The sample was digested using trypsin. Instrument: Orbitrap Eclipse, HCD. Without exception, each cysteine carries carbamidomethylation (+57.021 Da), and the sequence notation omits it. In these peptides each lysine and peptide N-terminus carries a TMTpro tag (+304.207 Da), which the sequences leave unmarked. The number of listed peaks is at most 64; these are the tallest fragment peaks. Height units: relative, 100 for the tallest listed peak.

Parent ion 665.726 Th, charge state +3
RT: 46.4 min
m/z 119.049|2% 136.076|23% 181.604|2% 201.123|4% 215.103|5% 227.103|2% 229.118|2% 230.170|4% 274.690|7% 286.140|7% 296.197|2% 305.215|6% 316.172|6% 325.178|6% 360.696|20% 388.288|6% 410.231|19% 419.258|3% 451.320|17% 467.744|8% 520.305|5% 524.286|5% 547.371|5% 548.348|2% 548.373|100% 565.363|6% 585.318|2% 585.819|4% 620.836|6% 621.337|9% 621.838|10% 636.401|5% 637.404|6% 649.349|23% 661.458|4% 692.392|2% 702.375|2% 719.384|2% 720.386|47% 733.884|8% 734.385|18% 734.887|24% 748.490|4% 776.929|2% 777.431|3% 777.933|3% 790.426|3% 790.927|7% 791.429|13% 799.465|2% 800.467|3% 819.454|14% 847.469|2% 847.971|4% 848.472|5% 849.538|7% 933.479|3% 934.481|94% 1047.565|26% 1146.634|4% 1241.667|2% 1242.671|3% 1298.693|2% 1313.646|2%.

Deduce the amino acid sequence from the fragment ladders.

Converting the precursor at m/z 665.726 (3+) to neutral mass gives 1994.156 Da.

y series, read from the C-terminus, starting from water plus a proton (19.018):
y1 451.320: +432.302 = K(+304.21)
y2 548.373: +97.053 = P
y3 661.458: +113.085 = L/I
y4 748.490: +87.032 = S
y5 849.538: +101.048 = T
Remaining mass between the last y ion and MH+: 1145.63 = a gap, not read here

Reading from the N-terminal end, the b series starts at a proton (1.007):
b1 419.258: +418.251 = N with the terminal +304.21
b2 520.305: +101.047 = T
b3 649.349: +129.044 = E
b4 720.386: +71.037 = A
b5 819.454: +99.068 = V
b6 934.481: +115.027 = D
b7 1047.565: +113.084 = L/I
b8 1146.634: +99.069 = V

Assigned peptide NTEAVDLVTSLPK, theoretical mass 1994.155 Da. Telling L from I takes more than these masses.

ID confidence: very high
Peak annotations: 201.123 int VT, 215.103 int VD, 229.118 int DL, 274.690 y2++, 286.140 int AVD, 305.215 whole tag, 419.258 b1, 451.320 y1, 520.305 b2, 548.373 y2, 649.349 b3, 661.458 y3, 692.392 a4, 702.375 b4-H2O, 720.386 b4, 748.490 y4, 819.454 b5, 849.538 y5, 934.481 b6, 1047.565 b7, 1146.634 b8